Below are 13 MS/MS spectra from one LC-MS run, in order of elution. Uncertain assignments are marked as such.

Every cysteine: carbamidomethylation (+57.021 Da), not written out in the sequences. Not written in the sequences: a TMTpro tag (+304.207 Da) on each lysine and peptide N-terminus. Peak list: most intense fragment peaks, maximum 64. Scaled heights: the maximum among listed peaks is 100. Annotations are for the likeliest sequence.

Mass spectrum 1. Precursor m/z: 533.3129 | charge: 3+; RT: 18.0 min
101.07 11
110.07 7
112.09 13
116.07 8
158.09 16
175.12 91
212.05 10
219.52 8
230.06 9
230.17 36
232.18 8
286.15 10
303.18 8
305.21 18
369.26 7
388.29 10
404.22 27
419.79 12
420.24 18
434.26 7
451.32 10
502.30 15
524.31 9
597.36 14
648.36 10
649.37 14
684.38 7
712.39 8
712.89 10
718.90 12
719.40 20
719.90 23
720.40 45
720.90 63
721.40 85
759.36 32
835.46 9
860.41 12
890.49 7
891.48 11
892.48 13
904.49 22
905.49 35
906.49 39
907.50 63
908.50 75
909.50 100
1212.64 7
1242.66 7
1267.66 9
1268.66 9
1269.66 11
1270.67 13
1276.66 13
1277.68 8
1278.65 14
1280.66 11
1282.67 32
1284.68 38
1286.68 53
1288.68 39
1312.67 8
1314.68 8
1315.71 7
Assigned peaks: 175.12: y1, 303.18: y2, 404.22: y3, 759.36: y6, 860.41: y7, 369.26: b1++, 419.79: b2++, 597.36: b5++, 158.09: y1-NH3, 286.15: y2-NH3, 524.31: b4-NH3++, 101.07: Q immonium, 112.09: R-NH3 immonium, 305.21: intact tag
Peptide matches:
1) KTPEETQR as its M+1 isotope | 98%
Modified residues: only the fixed ones | Calculated monoisotopic mass: 1595.9128 Da | Intensity explained: 20% | Measured neutral mass: 1596.917 Da (M+1 peak) | Residues the ladder does not order: P3-E5

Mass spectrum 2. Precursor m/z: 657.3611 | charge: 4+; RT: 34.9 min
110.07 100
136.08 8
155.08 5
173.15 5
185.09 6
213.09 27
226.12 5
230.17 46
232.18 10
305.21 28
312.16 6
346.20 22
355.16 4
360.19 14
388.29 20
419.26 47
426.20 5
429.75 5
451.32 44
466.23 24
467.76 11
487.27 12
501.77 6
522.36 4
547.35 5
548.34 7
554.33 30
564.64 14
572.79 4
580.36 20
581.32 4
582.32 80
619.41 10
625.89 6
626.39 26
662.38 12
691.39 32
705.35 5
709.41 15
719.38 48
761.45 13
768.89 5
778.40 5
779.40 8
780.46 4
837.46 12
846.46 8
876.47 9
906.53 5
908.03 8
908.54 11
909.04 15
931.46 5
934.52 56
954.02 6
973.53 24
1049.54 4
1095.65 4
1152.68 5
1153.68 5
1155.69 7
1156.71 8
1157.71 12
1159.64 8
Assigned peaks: 451.32: y1, 580.36: y2, 709.41: y3, 837.46: y5, 934.52: y6, 467.76: y6++, 1049.54: y7, 954.02: y12++, 419.26: b1, 582.32: b2, 719.38: b3, 360.19: b3++, 931.46: b5, 466.23: b5++, 572.79: b7++, 846.46: b9++, 564.64: b9+++, 554.33: a2, 691.39: a3, 155.08: int. PG, 185.09: int. PD-CO, 213.09: int. PD, 226.12: int. PGA, 312.16: int. PDV, 355.16: int. PGAE, 426.20: int. PDVN, 547.35: int. NK, 548.34: int. KD, 662.38: int. NKD, 761.45: int. DVNK, 973.53: int. PDVNKD, 110.07: H immonium, 136.08: Y immonium, 305.21: intact tag
Peptide matches:
1) NYHPDVNKDPGAEEK as its M+1 isotope | 99%
Modified residues: only the fixed ones | Calculated monoisotopic mass: 2624.4016 Da | Intensity explained: 71% | Measured neutral mass: 2625.415 Da (M+1 peak) | Residues the ladder does not order: P4-D5, V6-N7, G11-A12

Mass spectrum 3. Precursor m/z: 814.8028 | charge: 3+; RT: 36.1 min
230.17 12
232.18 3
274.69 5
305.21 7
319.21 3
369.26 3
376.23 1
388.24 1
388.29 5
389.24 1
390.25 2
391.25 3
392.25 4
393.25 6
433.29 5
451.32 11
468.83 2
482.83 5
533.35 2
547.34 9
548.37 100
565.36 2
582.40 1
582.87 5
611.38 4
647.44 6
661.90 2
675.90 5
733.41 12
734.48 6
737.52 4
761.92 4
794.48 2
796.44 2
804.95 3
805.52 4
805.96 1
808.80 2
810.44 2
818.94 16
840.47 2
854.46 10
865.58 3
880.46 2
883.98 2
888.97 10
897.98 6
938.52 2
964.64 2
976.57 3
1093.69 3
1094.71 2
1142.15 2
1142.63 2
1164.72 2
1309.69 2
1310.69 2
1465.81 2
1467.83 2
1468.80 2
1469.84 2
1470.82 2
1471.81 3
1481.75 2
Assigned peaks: 451.32: y1, 548.37: y2, 274.69: y2++, 647.44: y3, 734.48: y4, 976.57: y7, 737.52: b1, 369.26: b1++, 865.58: b2, 433.29: b2++, 964.64: b3, 482.83: b3++, 1093.69: b4, 1164.72: b5, 582.87: b5++, 611.38: b6++, 675.90: b7++, 1465.81: b8, 733.41: b8++, 761.92: b9++, 818.94: b10++, 854.46: b11++, 897.98: b12++, 888.97: b12-H2O++, 938.52: b13-H2O++, 808.80: p-NH3+++, 305.21: intact tag
Peptide matches:
1) KQVEAGEDGNASVPK as its M+1 isotope | 99%
Modified residues: only the fixed ones | Calculated monoisotopic mass: 2440.3743 Da | Intensity explained: 70% | Measured neutral mass: 2441.387 Da (M+1 peak) | Residues the ladder does not order: none

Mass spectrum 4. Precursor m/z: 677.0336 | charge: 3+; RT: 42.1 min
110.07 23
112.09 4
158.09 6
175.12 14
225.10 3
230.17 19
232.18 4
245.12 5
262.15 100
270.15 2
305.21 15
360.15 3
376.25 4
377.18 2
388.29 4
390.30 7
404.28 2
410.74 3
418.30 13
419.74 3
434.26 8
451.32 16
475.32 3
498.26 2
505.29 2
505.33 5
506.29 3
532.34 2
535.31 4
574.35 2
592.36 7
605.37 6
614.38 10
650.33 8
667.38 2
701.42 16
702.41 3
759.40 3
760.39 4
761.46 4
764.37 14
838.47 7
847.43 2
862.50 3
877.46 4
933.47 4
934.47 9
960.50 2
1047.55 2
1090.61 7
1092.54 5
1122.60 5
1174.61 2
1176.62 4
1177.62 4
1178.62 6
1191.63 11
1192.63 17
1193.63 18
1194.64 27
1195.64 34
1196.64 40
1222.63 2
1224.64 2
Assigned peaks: 451.32: y1, 614.38: y2, 701.42: y3, 838.47: y4, 419.74: y4++, 434.26: b1, 535.31: b2, 650.33: b3, 764.37: b4, 877.46: b5, 1092.54: b7, 1191.63: b8, 410.74: y4-H2O++, 960.50: b6-H2O, 110.07: H immonium, 305.21: intact tag
Peptide matches:
1) ETN(deam)NLTNVHSYK | 95%
Modified residues: deamidation on N3 | Calculated monoisotopic mass: 2028.0773 Da | Intensity explained: 26% | Measured neutral mass: 2028.079 Da | Residues the ladder does not order: T6-N7

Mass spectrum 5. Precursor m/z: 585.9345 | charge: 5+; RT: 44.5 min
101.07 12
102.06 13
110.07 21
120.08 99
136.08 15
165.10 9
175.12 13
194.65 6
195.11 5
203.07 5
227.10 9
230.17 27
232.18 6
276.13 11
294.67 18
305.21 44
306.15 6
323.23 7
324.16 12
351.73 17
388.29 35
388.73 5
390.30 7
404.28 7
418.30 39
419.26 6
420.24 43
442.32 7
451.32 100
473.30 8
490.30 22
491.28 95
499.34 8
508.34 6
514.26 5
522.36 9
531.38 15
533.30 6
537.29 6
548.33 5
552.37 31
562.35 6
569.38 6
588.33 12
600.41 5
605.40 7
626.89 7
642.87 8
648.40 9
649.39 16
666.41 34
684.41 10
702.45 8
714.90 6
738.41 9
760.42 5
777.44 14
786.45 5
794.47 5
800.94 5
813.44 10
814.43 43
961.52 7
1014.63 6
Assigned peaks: 451.32: y1, 442.32: y2++, 499.34: y3++, 642.87: y6++, 714.90: y8++, 418.30: b1, 531.38: b2, 569.38: b5++, 626.89: b6++, 777.44: b9++, 548.33: y4-NH3++, 600.41: b3-H2O, 390.30: a1, 102.06: E immonium, 305.21: intact tag
Peptide matches:
1) ILSSKDDEGSDGDNKK as its M+1 isotope | 99%
Modified residues: only the fixed ones | Calculated monoisotopic mass: 2923.6245 Da | Intensity explained: 27% | Measured neutral mass: 2924.636 Da (M+1 peak) | Residues the ladder does not order: S3-K5, D7-E8, D11-D13

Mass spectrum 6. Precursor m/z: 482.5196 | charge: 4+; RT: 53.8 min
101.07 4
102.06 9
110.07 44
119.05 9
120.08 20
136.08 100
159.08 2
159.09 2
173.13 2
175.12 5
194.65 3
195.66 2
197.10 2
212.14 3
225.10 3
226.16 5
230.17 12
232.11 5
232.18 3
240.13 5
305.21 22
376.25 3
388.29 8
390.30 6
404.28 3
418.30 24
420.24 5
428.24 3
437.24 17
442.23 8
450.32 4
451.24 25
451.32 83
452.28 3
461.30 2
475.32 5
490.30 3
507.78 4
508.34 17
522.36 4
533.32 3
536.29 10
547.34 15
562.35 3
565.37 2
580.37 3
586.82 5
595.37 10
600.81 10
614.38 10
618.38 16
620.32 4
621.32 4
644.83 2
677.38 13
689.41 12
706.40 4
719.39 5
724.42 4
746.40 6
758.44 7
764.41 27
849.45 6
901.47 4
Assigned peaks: 451.32: y1, 226.16: y1++, 508.34: y2, 595.37: y3, 418.30: b1, 547.34: b2, 758.44: b4, 390.30: a1, 102.06: E immonium, 305.21: intact tag
Peptide matches:
1) LENPDLDMVSGK as its M+1 isotope | 99%
Modified residues: only the fixed ones | Calculated monoisotopic mass: 1925.0425 Da | Intensity explained: 29% | Measured neutral mass: 1926.049 Da (M+1 peak) | Residues the ladder does not order: N3-P4, D5-V9

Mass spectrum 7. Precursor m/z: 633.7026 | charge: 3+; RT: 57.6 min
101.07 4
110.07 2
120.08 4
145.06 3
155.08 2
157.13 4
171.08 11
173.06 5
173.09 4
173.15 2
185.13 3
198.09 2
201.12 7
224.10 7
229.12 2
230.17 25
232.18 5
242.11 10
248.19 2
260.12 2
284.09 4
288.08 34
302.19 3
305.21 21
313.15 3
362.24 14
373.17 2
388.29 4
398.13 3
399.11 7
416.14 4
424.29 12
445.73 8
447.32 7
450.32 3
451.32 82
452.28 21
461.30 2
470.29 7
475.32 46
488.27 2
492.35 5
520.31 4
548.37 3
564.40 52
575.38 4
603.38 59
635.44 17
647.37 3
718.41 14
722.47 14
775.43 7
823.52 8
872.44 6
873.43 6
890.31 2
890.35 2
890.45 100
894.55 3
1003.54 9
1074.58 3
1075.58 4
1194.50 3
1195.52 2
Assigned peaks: 451.32: y1, 564.40: y2, 635.44: y3, 722.47: y4, 823.52: y5, 894.55: y6, 362.24: b1, 475.32: b2, 603.38: b3, 718.41: b4, 775.43: b5, 890.45: b6, 1003.54: b7, 1074.58: b8, 872.44: b6-H2O, 873.43: b6-NH3, 447.32: a2, 575.38: a3, 145.06: int. N(deam)G-CO, 155.08: int. AT-H2O, 157.13: int. IA-CO, 173.06: int. N(deam)G, 173.09: int. AT, 185.13: int. IA, 201.12: int. DI-CO, 229.12: int. DI, 242.11: int. ATS-H2O, 260.12: int. ATS, 288.08: int. N(deam)GD, 416.14: int. QN(deam)GD, 101.07: Q immonium, 305.21: intact tag, 1075.58: b8 13C
Peptide matches:
1) GLQN(deam)GDIATSAIK as its M+2 isotope | 90%
Modified residues: deamidation on N4 | Calculated monoisotopic mass: 1896.0813 Da | Intensity explained: 77% | Measured neutral mass: 1898.086 Da (M+2 peak) | Residues the ladder does not order: none

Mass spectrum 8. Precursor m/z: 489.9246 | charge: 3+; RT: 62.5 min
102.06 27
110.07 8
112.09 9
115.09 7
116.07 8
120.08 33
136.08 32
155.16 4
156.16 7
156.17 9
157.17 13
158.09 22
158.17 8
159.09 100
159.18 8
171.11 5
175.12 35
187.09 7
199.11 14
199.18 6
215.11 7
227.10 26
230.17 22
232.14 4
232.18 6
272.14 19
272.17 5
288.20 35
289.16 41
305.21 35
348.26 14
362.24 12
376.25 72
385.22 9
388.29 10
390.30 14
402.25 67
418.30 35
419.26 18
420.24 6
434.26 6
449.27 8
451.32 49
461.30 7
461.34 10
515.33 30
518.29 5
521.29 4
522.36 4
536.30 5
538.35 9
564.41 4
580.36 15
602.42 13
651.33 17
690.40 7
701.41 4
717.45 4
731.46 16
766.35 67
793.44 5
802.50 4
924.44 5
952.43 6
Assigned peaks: 175.12: y1, 232.14: y2, 289.16: y3, 402.25: y4, 515.33: y5, 701.41: y6, 362.24: b1, 449.27: b2, 536.30: b3, 651.33: b4, 766.35: b5, 952.43: b6, 158.09: y1-NH3, 215.11: y2-NH3, 272.14: y3-NH3, 385.22: y4-NH3, 518.29: b3-H2O, 924.44: a6, 171.11: int. IG, 112.09: R-NH3 immonium, 159.09: W immonium, 305.21: intact tag
Peptide matches:
1) GSSDDWLIGGR as its M+1 isotope | 99%
Modified residues: only the fixed ones | Calculated monoisotopic mass: 1465.7486 Da | Intensity explained: 46% | Measured neutral mass: 1466.752 Da (M+1 peak) | Residues the ladder does not order: none

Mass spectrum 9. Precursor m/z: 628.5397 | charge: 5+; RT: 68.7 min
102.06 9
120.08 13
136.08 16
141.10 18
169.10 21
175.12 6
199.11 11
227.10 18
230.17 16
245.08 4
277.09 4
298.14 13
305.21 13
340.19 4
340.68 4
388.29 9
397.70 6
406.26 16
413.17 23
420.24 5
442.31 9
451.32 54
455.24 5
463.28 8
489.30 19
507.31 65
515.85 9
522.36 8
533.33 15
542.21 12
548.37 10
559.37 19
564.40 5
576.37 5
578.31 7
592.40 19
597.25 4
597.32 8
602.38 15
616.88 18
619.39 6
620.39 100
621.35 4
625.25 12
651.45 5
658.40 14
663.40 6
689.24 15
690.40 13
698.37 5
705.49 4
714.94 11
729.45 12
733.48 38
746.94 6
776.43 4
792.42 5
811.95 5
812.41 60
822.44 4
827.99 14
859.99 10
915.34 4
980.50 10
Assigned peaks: 451.32: y1, 442.31: y2++, 515.85: y3++, 559.37: y4++, 616.88: y5++, 690.40: y6++, 746.94: y7++, 859.99: y9++, 406.26: b1, 507.31: b2, 620.39: b3, 733.48: b4, 658.40: y6-CH4SO++, 714.94: y7-CH4SO++, 827.99: y9-CH4SO++, 489.30: b2-H2O, 602.38: b3-H2O, 592.40: a3, 705.49: a4, 141.10: int. PA-CO, 169.10: int. PA, 199.11: int. PE-CO, 227.10: int. PE, 298.14: int. PAE, 340.19: int. PEI, 102.06: E immonium, 120.08: F immonium, 305.21: intact tag
Peptide matches:
1) TTILPAEEEMPEIM(ox)DSFKK as its M+1 isotope | 90%
Modified residues: oxidation on M14 | Calculated monoisotopic mass: 3136.6858 Da | Intensity explained: 63% | Measured neutral mass: 3137.662 Da (M+1 peak) | Residues the ladder does not order: P5-M10, P11-E12

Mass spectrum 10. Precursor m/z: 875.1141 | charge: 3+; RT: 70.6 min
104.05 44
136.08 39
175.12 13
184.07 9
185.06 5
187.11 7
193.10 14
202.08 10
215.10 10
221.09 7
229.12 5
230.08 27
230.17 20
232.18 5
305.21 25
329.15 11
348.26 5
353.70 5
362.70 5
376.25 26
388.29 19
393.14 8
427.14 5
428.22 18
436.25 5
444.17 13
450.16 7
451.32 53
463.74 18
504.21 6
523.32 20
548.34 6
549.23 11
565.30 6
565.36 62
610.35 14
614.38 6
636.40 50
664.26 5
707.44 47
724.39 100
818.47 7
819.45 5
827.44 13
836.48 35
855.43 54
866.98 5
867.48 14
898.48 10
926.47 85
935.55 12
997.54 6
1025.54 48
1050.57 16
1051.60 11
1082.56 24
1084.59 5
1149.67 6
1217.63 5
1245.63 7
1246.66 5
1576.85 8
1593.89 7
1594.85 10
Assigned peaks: 451.32: y1, 565.36: y2, 636.40: y3, 707.44: y4, 836.48: y5, 935.55: y6, 1050.57: y7, 376.25: b1, 523.32: b2, 610.35: b3, 724.39: b4, 855.43: b5, 926.47: b6, 1025.54: b7, 1082.56: b8, 1245.63: b9, 548.34: y2-NH3, 818.47: y5-H2O, 819.45: y5-NH3, 1246.66: y9-NH3, 348.26: a1, 827.44: a5, 898.48: a6, 997.54: a7, 1217.63: a9, 184.07: int. SN-H2O, 187.11: int. VD-CO, 193.10: int. GY-CO, 202.08: int. SN, 215.10: int. VD, 221.09: int. GY, 229.12: int. VE, 230.08: int. N(deam)N, 329.15: int. N(deam)NV, 393.14: int. YN(deam)N, 444.17: int. N(deam)NVD, 450.16: int. GYN(deam)N, 104.05: M immonium, 136.08: Y immonium, 305.21: intact tag
Peptide matches:
1) AFSNMAVGYN(deam)NVDVEAANK | 55%
2) AFSNMAVGYNN(deam)VDVEAANK | 30%
3) something unlisted | 15%
Measured neutral mass: 2622.320 Da

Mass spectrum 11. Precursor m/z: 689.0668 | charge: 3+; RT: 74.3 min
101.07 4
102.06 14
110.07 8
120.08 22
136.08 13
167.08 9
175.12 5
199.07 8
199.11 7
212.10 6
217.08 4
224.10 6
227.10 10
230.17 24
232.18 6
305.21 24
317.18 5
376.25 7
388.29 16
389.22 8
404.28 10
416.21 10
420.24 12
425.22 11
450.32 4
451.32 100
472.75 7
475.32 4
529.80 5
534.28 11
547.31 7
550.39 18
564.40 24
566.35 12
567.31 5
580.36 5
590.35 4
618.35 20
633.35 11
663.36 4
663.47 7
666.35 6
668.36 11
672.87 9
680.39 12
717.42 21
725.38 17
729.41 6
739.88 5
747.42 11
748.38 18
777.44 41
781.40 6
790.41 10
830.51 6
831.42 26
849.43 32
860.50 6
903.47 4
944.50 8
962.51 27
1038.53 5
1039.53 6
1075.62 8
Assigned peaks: 451.32: y1, 566.35: y2, 680.39: y3, 777.44: y4, 389.22: y4++, 420.24: b1, 534.28: b2, 633.35: b3, 748.38: b4, 849.43: b5, 962.51: b6, 663.36: y3-NH3, 831.42: b5-H2O, 944.50: b6-H2O, 199.07: int. DT-H2O, 212.10: int. PN, 217.08: int. DT, 305.21: intact tag
Peptide matches:
1) DNVDTLIVIPNDK as its M+1 isotope | 99%
Modified residues: only the fixed ones | Calculated monoisotopic mass: 2063.1760 Da | Intensity explained: 46% | Measured neutral mass: 2064.179 Da (M+1 peak) | Residues the ladder does not order: I7-I9

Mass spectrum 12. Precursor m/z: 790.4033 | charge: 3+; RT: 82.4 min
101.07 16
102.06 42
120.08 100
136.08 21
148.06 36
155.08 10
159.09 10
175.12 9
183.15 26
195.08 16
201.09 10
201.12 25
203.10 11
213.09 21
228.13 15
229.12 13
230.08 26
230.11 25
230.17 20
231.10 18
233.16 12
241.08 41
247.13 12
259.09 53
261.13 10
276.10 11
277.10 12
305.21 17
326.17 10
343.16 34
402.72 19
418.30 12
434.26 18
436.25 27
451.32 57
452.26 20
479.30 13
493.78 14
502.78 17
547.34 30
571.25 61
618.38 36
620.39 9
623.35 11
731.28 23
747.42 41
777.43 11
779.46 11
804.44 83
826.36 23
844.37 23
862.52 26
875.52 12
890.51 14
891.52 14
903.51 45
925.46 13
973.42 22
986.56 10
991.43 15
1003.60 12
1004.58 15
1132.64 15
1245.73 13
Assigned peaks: 148.06: y1, 277.10: y2, 434.26: b1, 547.34: b2, 618.38: b3, 747.42: b4, 804.44: b5, 903.51: b6, 259.09: y2-H2O, 101.07: Q immonium, 102.06: E immonium, 305.21: intact tag
Peptide matches:
1) EIAEGVTQIVQM(ox)LETEEE as its M+1 isotope | 90%
Modified residues: oxidation on M12 | Calculated monoisotopic mass: 2367.1688 Da | Intensity explained: 29% | Measured neutral mass: 2368.188 Da (M+1 peak) | Residues the ladder does not order: T7-E16

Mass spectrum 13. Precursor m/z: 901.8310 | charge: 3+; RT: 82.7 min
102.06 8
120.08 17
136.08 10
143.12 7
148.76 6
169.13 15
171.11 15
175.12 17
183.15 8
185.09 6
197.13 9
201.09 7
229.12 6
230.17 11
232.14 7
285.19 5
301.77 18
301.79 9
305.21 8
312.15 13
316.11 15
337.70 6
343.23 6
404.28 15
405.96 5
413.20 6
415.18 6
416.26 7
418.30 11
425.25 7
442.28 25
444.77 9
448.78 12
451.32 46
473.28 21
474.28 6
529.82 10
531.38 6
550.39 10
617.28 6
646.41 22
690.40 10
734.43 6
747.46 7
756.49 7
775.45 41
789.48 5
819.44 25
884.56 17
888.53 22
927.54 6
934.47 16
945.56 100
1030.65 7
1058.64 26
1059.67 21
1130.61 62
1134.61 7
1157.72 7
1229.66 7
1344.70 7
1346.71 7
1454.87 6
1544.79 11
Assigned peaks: 175.12: y1, 232.14: y2, 442.28: y4, 690.40: y6, 819.44: y7, 934.47: y8, 1229.66: y11, 1344.70: y12, 1544.79: y14, 418.30: b1, 531.38: b2, 646.41: b3, 775.45: b4, 888.53: b5, 945.56: b6, 1058.64: b7, 1157.72: b8, 425.25: y4-NH3, 927.54: b6-H2O, 747.46: a4, 1030.65: a7, 143.12: int. LG-CO, 169.13: int. VP-CO, 171.11: int. LG, 197.13: int. VP, 201.09: int. AE, 229.12: int. LD, 312.15: int. DVP, 316.11: int. AED, 415.18: int. DELG, 102.06: E immonium, 120.08: F immonium, 305.21: intact tag
Peptide matches:
1) LLDELGIVAEDVPVDEFTPLGR as its M+2 isotope | 99%
Modified residues: only the fixed ones | Calculated monoisotopic mass: 2700.4547 Da | Intensity explained: 58% | Measured neutral mass: 2702.471 Da (M+2 peak) | Residues the ladder does not order: A9-E10, V12-V14, F17-T18, P19-L20

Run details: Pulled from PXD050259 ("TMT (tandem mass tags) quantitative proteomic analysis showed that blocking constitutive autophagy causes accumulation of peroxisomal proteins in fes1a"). The material is from Arabidopsis thaliana. Experimental condition: material: seedlings; medium: MS solid medium. Protease for the digest: trypsin. Fragmentation by HCD; spectra measured on Q Exactive HF.